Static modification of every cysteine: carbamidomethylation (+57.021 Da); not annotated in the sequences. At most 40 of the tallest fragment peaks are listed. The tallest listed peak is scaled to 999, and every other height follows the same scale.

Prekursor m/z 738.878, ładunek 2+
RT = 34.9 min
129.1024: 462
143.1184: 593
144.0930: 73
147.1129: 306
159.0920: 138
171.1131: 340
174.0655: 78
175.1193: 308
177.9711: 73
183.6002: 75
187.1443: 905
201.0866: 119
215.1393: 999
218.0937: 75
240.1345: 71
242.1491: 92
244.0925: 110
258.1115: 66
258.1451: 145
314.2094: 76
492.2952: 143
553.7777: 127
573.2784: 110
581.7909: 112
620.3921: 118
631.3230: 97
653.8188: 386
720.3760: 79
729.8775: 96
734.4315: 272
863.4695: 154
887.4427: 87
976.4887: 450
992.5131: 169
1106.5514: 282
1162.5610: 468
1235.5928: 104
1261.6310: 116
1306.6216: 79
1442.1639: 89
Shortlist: {"GLAENEENKGFLR": 0.99}
Modifications: none | Formula: C63H101N19O22 | Intensity explained: 38% | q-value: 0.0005 | Stretches of unproven order: G1-L2, G10-L12
Peak annotations:
129.1024: 462 <unknown>
143.1184: 593 <a2>
144.0930: 73 <unknown>
147.1129: 306 <unknown>
159.0920: 138 <unknown>
171.1131: 340 <b2>
174.0655: 78 <unknown>
175.1193: 308 <y1>
177.9711: 73 <unknown>
183.6002: 75 <unknown>
187.1443: 905 <unknown>
201.0866: 119 <unknown>
215.1393: 999 <unknown>
218.0937: 75 <unknown>
240.1345: 71 <unknown>
242.1491: 92 <b3>
244.0925: 110 <unknown>
258.1115: 66 <unknown>
258.1451: 145 <unknown>
314.2094: 76 <unknown>
492.2952: 143 <y4>
553.7777: 127 <y9²⁺>
573.2784: 110 <unknown>
581.7909: 112 <unknown>
620.3921: 118 <y5>
631.3230: 97 <unknown>
653.8188: 386 <y11²⁺>
720.3760: 79 <unknown>
729.8775: 96 <prec-H2O²⁺>
734.4315: 272 <y6>
863.4695: 154 <y7>
887.4427: 87 <unknown>
976.4887: 450 <unknown>
992.5131: 169 <y8>
1106.5514: 282 <y9>
1162.5610: 468 <unknown>
1235.5928: 104 <y10>
1261.6310: 116 <unknown>
1306.6216: 79 <y11>
1442.1639: 89 <unknown>

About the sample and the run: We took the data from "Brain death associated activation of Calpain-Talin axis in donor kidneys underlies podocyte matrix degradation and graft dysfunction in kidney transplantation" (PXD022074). Source organism: Homo sapiens. Proteolysis: trypsin. Tandem mass spectra were obtained on Q Exactive HF.